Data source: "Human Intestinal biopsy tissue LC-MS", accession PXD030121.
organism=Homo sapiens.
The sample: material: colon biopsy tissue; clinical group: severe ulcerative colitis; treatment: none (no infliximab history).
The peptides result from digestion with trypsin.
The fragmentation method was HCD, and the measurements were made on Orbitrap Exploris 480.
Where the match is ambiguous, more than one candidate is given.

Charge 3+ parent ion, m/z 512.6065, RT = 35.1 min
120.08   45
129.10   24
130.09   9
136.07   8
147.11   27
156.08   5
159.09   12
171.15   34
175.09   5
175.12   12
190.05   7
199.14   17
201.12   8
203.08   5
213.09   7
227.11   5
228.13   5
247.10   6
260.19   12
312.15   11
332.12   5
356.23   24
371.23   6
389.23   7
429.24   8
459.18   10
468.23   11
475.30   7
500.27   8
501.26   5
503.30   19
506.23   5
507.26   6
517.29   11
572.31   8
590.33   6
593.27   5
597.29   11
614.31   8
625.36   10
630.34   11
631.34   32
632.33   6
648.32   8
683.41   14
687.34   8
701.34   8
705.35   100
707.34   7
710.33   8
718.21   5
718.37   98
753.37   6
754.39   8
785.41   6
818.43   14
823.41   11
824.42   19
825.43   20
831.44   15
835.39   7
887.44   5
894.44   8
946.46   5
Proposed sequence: KAGVFSDLSNQELK
P(correct): 0.99
Precursor mass error: -0.9 ppm | Share of listed intensity explained: 60% | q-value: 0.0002 | Protein match: Diamine oxidase [copper-containing] (AOC1, P19801) | Residues: 29-42 | Taxon: Homo sapiens | Observed mass: 1534.798 Da
Peak annotations:
120.08   45 b3-H2O^2
129.10   24 y1-H2O
130.09   9 y1-NH3
136.07   8 unassigned
147.11   27 y1
156.08   5 unassigned
159.09   12 unassigned
171.15   34 unassigned
175.09   5 unassigned
175.12   12 unassigned
190.05   7 unassigned
199.14   17 unassigned
201.12   8 int LS
203.08   5 unassigned
213.09   7 unassigned
227.11   5 unassigned
228.13   5 int AGV
247.10   6 unassigned
260.19   12 y2
312.15   11 unassigned
332.12   5 unassigned
356.23   24 b4
371.23   6 y3-H2O
389.23   7 y3
429.24   8 unassigned
459.18   10 int SNQE
468.23   11 unassigned
475.30   7 a5
500.27   8 y4-NH3
501.26   5 b10-H2O^2
503.30   19 b5
506.23   5 unassigned
507.26   6 unassigned
517.29   11 y4
572.31   8 b6-H2O
590.33   6 b6
593.27   5 unassigned
597.29   11 unassigned
614.31   8 y5-NH3
625.36   10 unassigned
630.34   11 unassigned
631.34   32 y5
632.33   6 unassigned
648.32   8 unassigned
683.41   14 unassigned
687.34   8 b7-H2O
701.34   8 y6-NH3
705.35   100 b7
707.34   7 unassigned
710.33   8 unassigned
718.21   5 unassigned
718.37   98 y6
753.37   6 unassigned
754.39   8 unassigned
785.41   6 unassigned
818.43   14 b8
823.41   11 unassigned
824.42   19 unassigned
825.43   20 unassigned
831.44   15 y7
835.39   7 unassigned
887.44   5 unassigned
894.44   8 unassigned
946.46   5 unassigned